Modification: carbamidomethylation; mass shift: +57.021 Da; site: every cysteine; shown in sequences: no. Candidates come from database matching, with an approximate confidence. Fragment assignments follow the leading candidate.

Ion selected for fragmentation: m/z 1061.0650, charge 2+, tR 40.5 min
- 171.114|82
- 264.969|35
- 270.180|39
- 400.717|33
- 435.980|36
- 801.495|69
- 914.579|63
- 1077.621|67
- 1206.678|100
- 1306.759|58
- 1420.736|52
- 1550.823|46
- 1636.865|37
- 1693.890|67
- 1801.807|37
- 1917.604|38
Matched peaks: 171.114 [b2], 270.180 [b3], 801.495 [y7], 914.579 [y8], 1077.621 [y9], 1206.678 [y10], 1636.865 [y14], 1693.890 [y15]
Proposed peptides:
1. VAVASGSEDVEYITVVDVLR - 0.90
Molecular formula: C93H153N23O33
Cleavages seen: 8 of 19
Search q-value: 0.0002
Neutral mass: 2120.115 Da
Specificity: one end was not made by the enzyme
Order taken from the database: V1-A2, A4-S5, S7-V10, T14-R20

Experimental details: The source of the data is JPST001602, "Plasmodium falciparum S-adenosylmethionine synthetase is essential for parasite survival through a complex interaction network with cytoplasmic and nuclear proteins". Enzyme: trypsin. How were the ions fragmented? By HCD.